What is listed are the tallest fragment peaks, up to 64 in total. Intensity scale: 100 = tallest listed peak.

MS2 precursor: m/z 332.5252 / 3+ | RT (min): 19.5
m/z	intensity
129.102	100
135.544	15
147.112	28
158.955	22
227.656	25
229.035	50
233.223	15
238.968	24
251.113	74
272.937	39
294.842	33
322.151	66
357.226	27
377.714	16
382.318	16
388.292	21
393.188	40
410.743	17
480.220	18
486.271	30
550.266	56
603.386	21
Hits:
1. (ac)-AHAASQLKK: 99%
Modified residues: acetylation on the N-terminus; Precursor mass error: -2.2 ppm; Matched intensity: 53%; Source protein: Ankyrin-3 (ANK3, Q12955); Residues: 2-10; Precursor neutral mass: 994.554 Da
Peaks accounted for: y1-H2O (129.10), y1 (147.11), b2 (251.11), y8^3 (294.84), b3 (322.15), y3 (388.29), b4 (393.19), b5 (480.22), y5 (603.39)

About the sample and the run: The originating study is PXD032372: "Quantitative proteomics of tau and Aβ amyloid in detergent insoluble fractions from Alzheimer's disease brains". Organism of origin: Homo sapiens. Recorded for this sample: material: frontal cortex; clinical group: Alzheimer's disease. Digested with trypsin. Precursors were fragmented using HCD; instrument: Orbitrap Eclipse.